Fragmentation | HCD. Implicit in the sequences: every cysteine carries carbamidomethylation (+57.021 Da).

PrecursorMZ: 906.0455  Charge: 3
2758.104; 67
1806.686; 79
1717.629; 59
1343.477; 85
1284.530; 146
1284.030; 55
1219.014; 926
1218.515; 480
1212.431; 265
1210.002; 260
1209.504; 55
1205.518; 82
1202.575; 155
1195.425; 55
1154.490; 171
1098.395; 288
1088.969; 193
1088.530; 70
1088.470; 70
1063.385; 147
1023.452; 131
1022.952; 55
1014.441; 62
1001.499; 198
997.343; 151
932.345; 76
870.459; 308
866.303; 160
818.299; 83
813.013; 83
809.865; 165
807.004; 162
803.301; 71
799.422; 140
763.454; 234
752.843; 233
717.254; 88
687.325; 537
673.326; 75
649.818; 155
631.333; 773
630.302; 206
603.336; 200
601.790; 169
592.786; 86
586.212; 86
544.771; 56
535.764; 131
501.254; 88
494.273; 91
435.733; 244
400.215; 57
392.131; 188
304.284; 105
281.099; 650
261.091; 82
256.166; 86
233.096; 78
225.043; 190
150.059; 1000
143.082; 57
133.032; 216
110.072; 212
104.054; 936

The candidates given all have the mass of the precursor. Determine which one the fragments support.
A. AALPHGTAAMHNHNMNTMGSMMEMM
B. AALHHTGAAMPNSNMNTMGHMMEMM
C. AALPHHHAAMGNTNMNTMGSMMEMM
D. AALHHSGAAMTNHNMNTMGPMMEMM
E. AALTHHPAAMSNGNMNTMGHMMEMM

E: AALTHHPAAMSNGNMNTMGHMMEMM.

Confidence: confident, 99%
Fragment matches:
  150.059 y1
  281.099 y2
  866.303 y7
  997.343 y8
  1098.395 y9
  1212.431 y10
  1343.477 y11
  143.082 b2
  256.166 b3
  494.273 b5
  631.333 b6
  799.422 b8
  400.215 b8²⁺
  870.459 b9
  435.733 b9²⁺
  1001.499 b10
  501.254 b10²⁺
  1088.530 b11
  544.771 b11²⁺
  1202.575 b12
  601.790 b12²⁺
  630.302 b13²⁺
  687.325 b14²⁺
  752.843 b15²⁺
  809.865 b16²⁺
  1022.952 b20²⁺
  1088.470 b21²⁺
  1218.515 b23²⁺
  1284.030 b24²⁺
  392.131 y3-H2O
  535.764 b11-H2O²⁺
  592.786 b12-H2O²⁺
  1014.441 b20-NH3²⁺
  1209.504 b23-H2O²⁺
  1210.002 b23-NH3²⁺
  603.336 a6
  233.096 internal TM
  261.091 internal ME
  104.054 immonium M
  110.072 immonium H
  1023.452 b20²⁺ iso1
  1219.014 b23²⁺ iso1
  1284.530 b24²⁺ iso1